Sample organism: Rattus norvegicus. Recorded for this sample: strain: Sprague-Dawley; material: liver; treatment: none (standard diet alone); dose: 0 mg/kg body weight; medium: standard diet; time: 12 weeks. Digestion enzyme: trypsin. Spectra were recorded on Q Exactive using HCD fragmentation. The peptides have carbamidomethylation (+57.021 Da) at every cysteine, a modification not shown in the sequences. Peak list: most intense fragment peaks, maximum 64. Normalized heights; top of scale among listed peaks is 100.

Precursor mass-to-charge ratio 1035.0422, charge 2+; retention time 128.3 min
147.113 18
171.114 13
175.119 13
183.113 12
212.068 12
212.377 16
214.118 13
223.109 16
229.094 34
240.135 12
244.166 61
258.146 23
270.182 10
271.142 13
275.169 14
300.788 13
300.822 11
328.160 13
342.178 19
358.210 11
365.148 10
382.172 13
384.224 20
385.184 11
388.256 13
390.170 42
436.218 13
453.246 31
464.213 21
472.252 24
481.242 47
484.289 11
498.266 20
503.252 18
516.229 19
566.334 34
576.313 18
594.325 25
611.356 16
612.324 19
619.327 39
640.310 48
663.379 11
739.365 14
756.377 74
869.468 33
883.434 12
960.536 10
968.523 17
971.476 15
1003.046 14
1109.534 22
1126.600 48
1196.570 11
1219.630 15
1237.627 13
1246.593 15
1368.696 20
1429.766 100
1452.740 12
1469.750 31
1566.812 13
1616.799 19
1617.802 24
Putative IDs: {"M(ox)ELLHPLGSDSPIAGFLQK": "99%"}
PTMs: oxidation on M1; Molecular formula: C93H149N23O28S; Calculated monoisotopic mass: 2068.0663 Da; Mass error: +1.7 ppm; Explained intensity: 29%; Backbone bonds with an ion: 11 of 18; Neutral mass: 2068.070 Da; Residues whose order the peaks leave open: M1-L3, P6-L7, G8-D10, P12-I13, G15-F16
Identified fragments:
147.113 18 y1
171.114 13 ?
175.119 13 ?
183.113 12 ?
212.068 12 ?
212.377 16 ?
214.118 13 ?
223.109 16 ?
229.094 34 ?
240.135 12 ?
244.166 61 ?
258.146 23 y2-NH3
270.182 10 ?
271.142 13 ?
275.169 14 y2
300.788 13 ?
300.822 11 ?
328.160 13 ?
342.178 19 ?
358.210 11 ?
365.148 10 ?
382.172 13 ?
384.224 20 ?
385.184 11 ?
388.256 13 y3
390.170 42 b3
436.218 13 ?
453.246 31 ?
464.213 21 ?
472.252 24 ?
481.242 47 ?
484.289 11 ?
498.266 20 ?
503.252 18 b4
516.229 19 ?
566.334 34 ?
576.313 18 b5-CH4SO
594.325 25 ?
611.356 16 ?
612.324 19 ?
619.327 39 ?
640.310 48 b5
663.379 11 y6
739.365 14 b14 2+
756.377 74 ?
869.468 33 ?
883.434 12 ?
960.536 10 y9
968.523 17 ?
971.476 15 ?
1003.046 14 precursor-CH4SO 2+
1109.534 22 b10
1126.600 48 ?
1196.570 11 b11
1219.630 15 y12
1237.627 13 ?
1246.593 15 ?
1368.696 20 ?
1429.766 100 y14
1452.740 12 ?
1469.750 31 ?
1566.812 13 y15
1616.799 19 ?
1617.802 24 ?